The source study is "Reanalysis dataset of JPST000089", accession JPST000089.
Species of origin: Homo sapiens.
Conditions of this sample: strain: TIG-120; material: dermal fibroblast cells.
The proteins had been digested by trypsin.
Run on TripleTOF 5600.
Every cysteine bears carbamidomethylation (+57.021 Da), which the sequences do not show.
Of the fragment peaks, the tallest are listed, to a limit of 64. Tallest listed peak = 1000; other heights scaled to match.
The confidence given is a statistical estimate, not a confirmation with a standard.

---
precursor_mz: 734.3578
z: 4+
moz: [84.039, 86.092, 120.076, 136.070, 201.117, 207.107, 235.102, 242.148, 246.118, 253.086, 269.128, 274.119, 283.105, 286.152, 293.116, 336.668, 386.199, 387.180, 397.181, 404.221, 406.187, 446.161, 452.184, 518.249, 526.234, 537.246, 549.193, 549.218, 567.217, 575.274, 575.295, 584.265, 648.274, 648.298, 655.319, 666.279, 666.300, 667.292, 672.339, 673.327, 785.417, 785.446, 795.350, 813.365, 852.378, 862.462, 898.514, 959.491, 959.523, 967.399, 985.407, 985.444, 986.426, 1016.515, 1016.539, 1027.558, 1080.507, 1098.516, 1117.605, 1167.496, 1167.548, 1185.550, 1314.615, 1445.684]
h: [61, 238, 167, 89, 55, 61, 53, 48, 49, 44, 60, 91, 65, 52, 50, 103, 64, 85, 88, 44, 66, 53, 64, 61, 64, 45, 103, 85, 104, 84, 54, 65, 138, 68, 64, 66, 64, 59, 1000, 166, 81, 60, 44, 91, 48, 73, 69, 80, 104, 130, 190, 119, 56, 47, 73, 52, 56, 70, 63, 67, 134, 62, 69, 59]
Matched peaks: 269.13 (internal PGN), 293.12 (internal YE), 336.67 (y6++), 386.20 (y3-H2O), 404.22 (y3), 452.18 (b4), 518.25 (y4), 567.22 (b5), 575.27 (y5), 584.27 (b11-H2O++), 648.27 (b6-H2O), 666.28 (b6), 672.34 (y6), 785.42 (y7), 795.35 (b7-H2O), 813.37 (b7), 852.38 (b8-H2O), 898.51 (y8), 967.40 (b9-H2O), 985.41 (b9), 1027.56 (y9), 1167.50 (b11-H2O), 1445.68 (b13)
Candidate peptides:
1) EGQHDVFGDISFLQGNYELLPGNQEK | 99%
Modifications: none; Formula: C130H192N34O44; Monoisotopic mass: 2933.3832 Da; Backbone bonds with an ion: 13 of 25; Protein's organism: Homo sapiens; Neutral mass: 2933.402 Da; Residues whose order the peaks leave open: E1-H4, G8-D9, I10-L13, Q14-Y17, Q24-K26